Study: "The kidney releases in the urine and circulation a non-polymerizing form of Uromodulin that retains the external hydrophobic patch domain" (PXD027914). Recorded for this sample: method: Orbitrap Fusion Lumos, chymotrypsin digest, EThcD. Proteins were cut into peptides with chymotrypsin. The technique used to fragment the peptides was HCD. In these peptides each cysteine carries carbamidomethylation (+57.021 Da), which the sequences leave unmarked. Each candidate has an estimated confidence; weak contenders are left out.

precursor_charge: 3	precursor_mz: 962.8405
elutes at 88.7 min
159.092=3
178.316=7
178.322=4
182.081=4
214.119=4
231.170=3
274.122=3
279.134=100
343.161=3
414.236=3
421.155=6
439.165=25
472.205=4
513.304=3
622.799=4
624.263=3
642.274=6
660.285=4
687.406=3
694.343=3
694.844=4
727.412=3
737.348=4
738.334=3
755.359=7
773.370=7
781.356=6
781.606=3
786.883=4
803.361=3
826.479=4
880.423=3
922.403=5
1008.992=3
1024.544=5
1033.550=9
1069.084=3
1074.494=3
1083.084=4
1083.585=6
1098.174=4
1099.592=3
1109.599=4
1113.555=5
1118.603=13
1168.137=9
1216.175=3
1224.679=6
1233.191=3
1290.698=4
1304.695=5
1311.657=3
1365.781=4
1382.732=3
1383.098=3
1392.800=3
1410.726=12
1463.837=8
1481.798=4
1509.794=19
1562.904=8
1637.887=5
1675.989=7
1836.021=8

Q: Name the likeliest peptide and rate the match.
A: VNEESTIPRSPTVVKGVAGGSVAVLCPY (prob. 0.99)

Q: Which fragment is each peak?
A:
y1	182.081
y2	279.134
y3	439.165
b2	214.119
b3	343.161
b4	472.205
b6	660.285
b7	773.370
b10	1113.555
b12	1311.657
b13	1410.726
b14	1509.794
b15	1637.887
b21++	1033.550
b22++	1083.084
b23++	1118.603
b24++	1168.137
b25++	1224.679
b26++	1304.695
y3-H2O	421.155
b6-H2O	642.274
b7-H2O	755.359
b21-H2O++	1024.544
b23-H2O++	1109.599
b25-NH3++	1216.175
a13	1382.732
a14	1481.798
internal-LC	274.122
b22++ 13C	1083.585

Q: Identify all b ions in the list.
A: b2, b3, b4, b6, b7, b10, b12, b13, b14, b15, b21, b22, b23, b24, b25 and b26.